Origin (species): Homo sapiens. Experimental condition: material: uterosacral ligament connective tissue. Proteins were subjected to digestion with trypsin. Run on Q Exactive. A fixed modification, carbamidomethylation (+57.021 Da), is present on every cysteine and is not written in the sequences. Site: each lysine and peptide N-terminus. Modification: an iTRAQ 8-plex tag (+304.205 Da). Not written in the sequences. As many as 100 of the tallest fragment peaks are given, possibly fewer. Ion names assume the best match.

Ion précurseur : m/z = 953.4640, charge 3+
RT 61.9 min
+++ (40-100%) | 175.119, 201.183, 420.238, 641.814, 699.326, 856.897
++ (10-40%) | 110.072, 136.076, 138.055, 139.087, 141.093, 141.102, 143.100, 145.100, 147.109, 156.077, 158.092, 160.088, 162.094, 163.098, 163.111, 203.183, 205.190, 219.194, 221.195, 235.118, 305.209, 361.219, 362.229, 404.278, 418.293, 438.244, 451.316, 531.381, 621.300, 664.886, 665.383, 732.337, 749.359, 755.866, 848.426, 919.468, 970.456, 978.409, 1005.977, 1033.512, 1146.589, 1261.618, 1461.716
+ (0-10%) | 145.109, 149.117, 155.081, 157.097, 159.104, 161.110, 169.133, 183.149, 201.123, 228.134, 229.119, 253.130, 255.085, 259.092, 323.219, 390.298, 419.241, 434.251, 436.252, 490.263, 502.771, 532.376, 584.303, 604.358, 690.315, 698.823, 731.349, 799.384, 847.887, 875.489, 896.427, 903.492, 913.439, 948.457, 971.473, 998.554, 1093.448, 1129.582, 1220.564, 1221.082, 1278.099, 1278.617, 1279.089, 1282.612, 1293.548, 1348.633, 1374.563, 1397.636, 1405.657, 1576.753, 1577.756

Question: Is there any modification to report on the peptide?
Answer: No, there is none to report.

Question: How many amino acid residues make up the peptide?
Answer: 22 residues.

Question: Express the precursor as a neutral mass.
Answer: The neutral mass is 2857.370 Da, from (m/z − 1.00728) × 3.

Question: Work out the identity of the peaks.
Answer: 136.076: imm. Y, 158.092: y1-NH3, 175.119: y1, 201.123: int LS, 228.134: int LN, 229.119: int DL, 361.219: y3, 420.238: b1, 438.244: b5++, 490.263: y4, 502.771: b6++, 584.303: b7++, 604.358: b3, 621.300: y5, 641.814: b8++, 690.315: b9-H2O++, 699.326: b9++, 731.349: y6-H2O, 732.337: y6-NH3, 749.359: y6, 755.866: b10++, 799.384: b11++, 847.887: b12-H2O++, 848.426: y7, 856.897: b12++, 875.489: b5, 913.439: b13++, 919.468: y8, 970.456: b14++, 1005.977: b15++, 1033.512: y9, 1146.589: y10, 1261.618: y11, 1282.612: b8, 1348.633: y12, 1397.636: b9, 1461.716: y13, 1576.753: y14, 1577.756: y14 13C

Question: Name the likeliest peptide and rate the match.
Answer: DALRDEYDDLSDLNAVQMESVR (very strong)

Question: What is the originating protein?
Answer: Membrane-associated progesterone receptor component 2 (PGRMC2, O15173), residues 163 to 184.

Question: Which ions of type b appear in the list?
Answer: b1, b3, b5, b6, b7, b8, b9, b10, b11, b12, b13, b14 and b15.